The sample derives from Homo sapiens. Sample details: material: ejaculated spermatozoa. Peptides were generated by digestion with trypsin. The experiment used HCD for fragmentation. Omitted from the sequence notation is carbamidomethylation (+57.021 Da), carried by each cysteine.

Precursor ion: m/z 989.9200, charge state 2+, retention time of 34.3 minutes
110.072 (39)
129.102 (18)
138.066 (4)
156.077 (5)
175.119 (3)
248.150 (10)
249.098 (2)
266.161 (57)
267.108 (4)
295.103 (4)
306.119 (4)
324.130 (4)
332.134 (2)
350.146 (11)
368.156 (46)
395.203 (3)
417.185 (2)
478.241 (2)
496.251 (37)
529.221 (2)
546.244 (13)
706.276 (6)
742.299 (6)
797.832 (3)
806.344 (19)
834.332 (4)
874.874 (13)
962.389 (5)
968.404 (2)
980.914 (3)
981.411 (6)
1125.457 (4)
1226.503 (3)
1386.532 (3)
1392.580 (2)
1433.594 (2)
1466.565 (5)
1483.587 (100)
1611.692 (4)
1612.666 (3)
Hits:
#1 TEHKPCTYQQCPCNR, probability 99%
Mods: only the fixed ones | Chemical formula: C79H123N27O27S3 | Mass error: +0.5 ppm | Cleavages seen: 11 of 14 | Taxon: Homo sapiens | Precursor neutral mass: 1977.825 Da | Residues the ladder does not order: T1-E2, P12-N14
Matched peaks:
| m/z | ion |
|---|---|
| 175.119 | y1 |
| 546.244 | y4 |
| 706.276 | y5 |
| 834.332 | y6 |
| 962.389 | y7 |
| 1125.457 | y8 |
| 1226.503 | y9 |
| 1386.532 | y10 |
| 1483.587 | y11 |
| 742.299 | y11^2 |
| 1611.692 | y12 |
| 806.344 | y12^2 |
| 874.874 | y13^2 |
| 368.156 | b3 |
| 496.251 | b4 |
| 1433.594 | b11 |
| 529.221 | y4-17 |
| 1466.565 | y11-17 |
| 797.832 | y12-17^2 |
| 350.146 | b3-18 |
| 478.241 | b4-18 |
| 980.914 | parent-18^2 |
| 981.411 | parent-17^2 |
| 249.098 | EH-18 internal |
| 266.161 | HK internal |
| 267.108 | EH internal |
| 395.203 | EHK internal |
| 110.072 | imm(H) |